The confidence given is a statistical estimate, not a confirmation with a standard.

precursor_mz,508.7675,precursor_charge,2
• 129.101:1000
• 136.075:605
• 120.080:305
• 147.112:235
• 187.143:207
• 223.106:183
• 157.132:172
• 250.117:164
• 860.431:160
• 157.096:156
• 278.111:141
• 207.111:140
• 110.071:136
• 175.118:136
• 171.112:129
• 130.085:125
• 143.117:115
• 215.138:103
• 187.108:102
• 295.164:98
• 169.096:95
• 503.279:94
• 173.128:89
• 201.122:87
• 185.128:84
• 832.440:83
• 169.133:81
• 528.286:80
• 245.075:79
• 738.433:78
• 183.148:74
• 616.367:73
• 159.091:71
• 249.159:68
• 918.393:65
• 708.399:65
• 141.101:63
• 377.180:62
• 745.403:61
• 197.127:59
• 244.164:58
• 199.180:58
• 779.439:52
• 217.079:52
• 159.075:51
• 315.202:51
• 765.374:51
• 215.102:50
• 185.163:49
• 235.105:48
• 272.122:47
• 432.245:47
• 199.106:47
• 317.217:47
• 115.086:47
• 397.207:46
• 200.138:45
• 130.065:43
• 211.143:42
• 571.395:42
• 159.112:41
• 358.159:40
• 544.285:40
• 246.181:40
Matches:
1) GVDELAN[Deamidated]AVK: firm
Chemical formula: C43H73N11O17
Monoisotopic mass: 1015.5186 Da
Error: +1.8 ppm
Intensity explained: 30%
Bond coverage: 8 of 9
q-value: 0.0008
Measured neutral mass: 1015.520 Da
Order not fixed by the main ion series: G1-V2
Fragment annotation:
m/z 129.101: a2
m/z 130.085: y1-NH3
m/z 147.112: y1
m/z 157.096: b2
m/z 246.181: y2
m/z 272.122: b3
m/z 317.217: y3
m/z 358.159: int. DEL
m/z 432.245: y4
m/z 503.279: y5
m/z 616.367: y6
m/z 745.403: y7
m/z 860.431: y8

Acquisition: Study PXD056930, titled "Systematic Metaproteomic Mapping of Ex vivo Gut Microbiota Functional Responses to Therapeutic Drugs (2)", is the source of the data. The peptides come from proteins digested with trypsin. For these measurements the instrument was Orbitrap Exploris 480 and fragmentation was done by HCD.